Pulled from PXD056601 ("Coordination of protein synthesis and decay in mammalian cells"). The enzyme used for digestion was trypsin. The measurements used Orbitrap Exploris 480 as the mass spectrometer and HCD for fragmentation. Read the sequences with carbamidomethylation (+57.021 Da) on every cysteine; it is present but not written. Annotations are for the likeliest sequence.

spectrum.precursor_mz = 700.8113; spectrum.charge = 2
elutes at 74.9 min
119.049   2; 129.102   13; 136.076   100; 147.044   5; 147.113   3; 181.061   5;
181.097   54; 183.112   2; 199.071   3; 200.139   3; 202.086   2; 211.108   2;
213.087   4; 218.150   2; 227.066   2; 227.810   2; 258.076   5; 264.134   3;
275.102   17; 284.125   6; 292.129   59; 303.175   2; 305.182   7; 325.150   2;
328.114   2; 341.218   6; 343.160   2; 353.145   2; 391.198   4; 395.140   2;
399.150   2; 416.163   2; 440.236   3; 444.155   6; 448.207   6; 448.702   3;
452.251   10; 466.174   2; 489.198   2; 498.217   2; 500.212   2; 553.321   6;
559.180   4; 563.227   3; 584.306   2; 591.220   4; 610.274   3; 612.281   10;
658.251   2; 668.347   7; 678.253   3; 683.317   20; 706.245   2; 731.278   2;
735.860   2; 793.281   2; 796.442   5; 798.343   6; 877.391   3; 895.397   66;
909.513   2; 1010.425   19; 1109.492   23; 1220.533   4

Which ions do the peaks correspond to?
ion	m/z
y1 +K	147.113
y2 +A	218.150
y3 +S	305.182
y4 +F	452.251
y5 +C	612.281
y6 +A	683.317
y7 +D	798.343
y8 +P	895.397
y8^2	448.207
y9 +D	1010.425
y10 +V	1109.492
b2 +YQ	292.129
b3 +V	391.198
y1-18	129.102
y2-18	200.139
y8-18	877.391
y11-17	1220.533
y11-18^2	610.274
b2-17	275.102
b4-17	489.198
a2	264.134
internal-DP	213.087
internal-PDA	284.125
internal-DPD	328.114
internal-QVD	343.160
internal-CFS	395.140
internal-DPDA	399.150
internal-PDAC	444.155
internal-ACFS	466.174
internal-PDACF	591.220
internal-PDACFS	678.253
immonium Y	136.076

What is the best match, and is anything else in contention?
YQVDPDACFSAK
ID confidence: 99%
Other candidates: none
Probably mixed in: EDESIRPFKVETSDEEIKDLHQR (4+), giving y2 303.175, y3 440.236, y4 553.321, y5 668.347, y6 796.442